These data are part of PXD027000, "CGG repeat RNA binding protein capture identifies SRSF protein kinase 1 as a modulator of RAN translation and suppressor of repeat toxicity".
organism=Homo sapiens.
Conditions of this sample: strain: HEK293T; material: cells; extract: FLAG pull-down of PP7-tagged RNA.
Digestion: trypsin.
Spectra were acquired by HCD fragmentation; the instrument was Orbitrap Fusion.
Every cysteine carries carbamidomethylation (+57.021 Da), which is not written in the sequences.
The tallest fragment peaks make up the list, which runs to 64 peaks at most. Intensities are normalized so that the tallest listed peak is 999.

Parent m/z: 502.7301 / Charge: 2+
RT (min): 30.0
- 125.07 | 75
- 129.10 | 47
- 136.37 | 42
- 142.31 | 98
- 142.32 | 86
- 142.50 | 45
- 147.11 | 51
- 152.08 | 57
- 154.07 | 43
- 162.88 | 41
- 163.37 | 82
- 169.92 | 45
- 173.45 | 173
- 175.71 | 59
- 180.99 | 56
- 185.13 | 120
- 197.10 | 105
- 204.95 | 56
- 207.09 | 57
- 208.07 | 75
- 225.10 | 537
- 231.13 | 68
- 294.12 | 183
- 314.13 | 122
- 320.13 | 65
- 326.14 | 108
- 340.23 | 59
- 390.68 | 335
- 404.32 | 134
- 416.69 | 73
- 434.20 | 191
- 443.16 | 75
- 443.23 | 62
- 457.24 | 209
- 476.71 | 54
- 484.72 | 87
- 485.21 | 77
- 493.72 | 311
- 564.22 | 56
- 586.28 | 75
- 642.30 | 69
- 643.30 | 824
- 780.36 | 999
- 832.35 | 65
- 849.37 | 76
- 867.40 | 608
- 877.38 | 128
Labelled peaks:
* 185.13 = y_1 +R[Label:13C(6)15N(4)]
* 457.24 = y_4 +TGN
* 586.28 = y_5 +E
* 643.30 = y_6 +G
* 780.36 = y_7 +H
* 390.68 = y_7 2+
* 867.40 = y_8 +S
* 434.20 = y_8 2+
* 225.10 = b_2 +HS
* 849.37 = y_8-H2O
* 207.09 = b_2-H2O
* 197.10 = a_2
* 493.72 = p-H2O 2+
Top candidate: HSHGETGNR[Label:13C(6)15N(4)]
Probability correct: 99%
Elemental formula: C32[13C]6H59N13[15N]4O15
Error: -0.3 ppm
Bond coverage: 6 of 8
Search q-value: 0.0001
Protein match: ATP-dependent RNA helicase DDX42 (DDX42, Q86XP3)
Residues: 819-827
Precursor neutral mass: 1003.446 Da
Residues whose order the peaks leave open: T6-N8